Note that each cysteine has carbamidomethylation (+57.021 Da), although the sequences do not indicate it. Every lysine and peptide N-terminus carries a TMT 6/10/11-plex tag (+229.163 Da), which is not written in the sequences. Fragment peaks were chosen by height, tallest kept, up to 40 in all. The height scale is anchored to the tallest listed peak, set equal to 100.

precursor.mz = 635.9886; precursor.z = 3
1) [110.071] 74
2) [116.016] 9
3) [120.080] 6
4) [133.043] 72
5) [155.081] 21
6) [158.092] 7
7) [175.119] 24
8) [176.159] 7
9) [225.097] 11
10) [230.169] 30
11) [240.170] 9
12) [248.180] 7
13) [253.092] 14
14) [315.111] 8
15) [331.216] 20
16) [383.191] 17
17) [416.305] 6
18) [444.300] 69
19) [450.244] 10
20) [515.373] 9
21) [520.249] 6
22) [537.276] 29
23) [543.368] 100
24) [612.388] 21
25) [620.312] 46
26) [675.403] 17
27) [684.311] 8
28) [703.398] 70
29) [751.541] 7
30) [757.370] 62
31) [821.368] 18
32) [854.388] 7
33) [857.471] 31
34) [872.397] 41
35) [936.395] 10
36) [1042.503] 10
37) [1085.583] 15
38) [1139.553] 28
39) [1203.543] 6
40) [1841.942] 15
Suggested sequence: TLVCPGIDHM[Oxidation]SQFR, 0.99
PTMs: oxidation on M10
Monoisotopic mass: 1904.9440 Da
Mass error: -0.0 ppm
From protein: Kazal-like domain-containing protein (NEMVEDRAFT_v1g196727, A7RG72)
Order taken from the database: P5-G6, Q12-F13
Fragment assignments: Imm-H at 110.071 | Imm-F at 120.080 | Imm-C(cam) at 133.043 | internal PG at 155.081 | y1-NH3 at 158.092 | y1 at 175.119 | internal DH-CO at 225.097 | cleaved tag at 230.169 | internal DH at 253.092 | internal CPG at 315.111 | b1 at 331.216 | internal PGID at 383.191 | a2 at 416.305 | b2 at 444.300 | y3 at 450.244 | a3 at 515.373 | y4-NH3 at 520.249 | y4 at 537.276 | b3 at 543.368 | y5-CH4SO at 620.312 | a4 at 675.403 | y5 at 684.311 | b4 at 703.398 | y6-CH4SO at 757.370 | y6 at 821.368 | b6 at 857.471 | y7-CH4SO at 872.397 | y7 at 936.395 | y9-CH4SO at 1042.503 | b8 at 1085.583 | y10-CH4SO at 1139.553 | y10 at 1203.543

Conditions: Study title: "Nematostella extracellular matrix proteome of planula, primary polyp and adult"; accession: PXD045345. The sample was prepared from Nematostella vectensis. Sample details: material: decellularized mesoglea (extracellular matrix). Proteins were digested with trypsin. The experiment used Q Exactive as its mass spectrometer.